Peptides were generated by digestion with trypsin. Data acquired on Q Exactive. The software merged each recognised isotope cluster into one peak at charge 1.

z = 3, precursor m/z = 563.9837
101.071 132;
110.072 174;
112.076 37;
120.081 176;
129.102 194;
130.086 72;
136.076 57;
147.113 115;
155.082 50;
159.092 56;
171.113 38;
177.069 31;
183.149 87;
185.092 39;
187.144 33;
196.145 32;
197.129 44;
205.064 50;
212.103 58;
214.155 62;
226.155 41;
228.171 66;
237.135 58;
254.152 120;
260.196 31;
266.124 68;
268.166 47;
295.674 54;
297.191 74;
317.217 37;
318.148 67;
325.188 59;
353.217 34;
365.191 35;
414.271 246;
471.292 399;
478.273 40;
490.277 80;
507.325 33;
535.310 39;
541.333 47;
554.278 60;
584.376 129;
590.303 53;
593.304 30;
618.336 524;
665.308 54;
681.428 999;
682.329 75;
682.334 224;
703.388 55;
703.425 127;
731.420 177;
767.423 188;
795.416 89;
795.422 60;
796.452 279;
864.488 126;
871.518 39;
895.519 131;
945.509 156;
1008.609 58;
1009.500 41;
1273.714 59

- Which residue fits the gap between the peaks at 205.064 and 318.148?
  The interval measures 113.084 and matches leucine or isoleucine (L/I), residue mass 113.084.

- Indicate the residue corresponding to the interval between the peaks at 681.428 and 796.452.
  The step is 115.024; aspartate (D) has residue mass 115.027 and matches it.

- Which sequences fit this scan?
  #1 M[Oxidation]GLVHQLVDPLGPGLK, 99%

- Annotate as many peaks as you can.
  101.071 = imm Q | 110.072 = imm H | 129.102 = y1-18 | 130.086 = y1-17 | 147.113 = y1 | 155.082 = internal GP | 171.113 = internal GL | 177.069 = a2 | 205.064 = b2 | 212.103 = internal GPG | 237.135 = internal VH | 260.196 = y2 | 266.124 = internal HQ | 268.166 = internal PLG | 317.217 = y3 | 318.148 = b3 | 325.188 = internal LGPG | 353.217 = b4-64 | 365.191 = internal VHQ | 414.271 = y4 | 471.292 = y5 | 478.273 = internal LVHQ | 490.277 = b5-64 | 554.278 = b5 | 584.376 = y6 | 618.336 = b6-64 | 665.308 = b6-17 | 681.428 = y7 | 682.334 = b6 | 731.420 = b7-64 | 767.423 = a7 | 795.416 = b7 | 796.452 = y8 | 895.519 = y9 | 945.509 = b9-64 | 1008.609 = y10 | 1273.714 = y12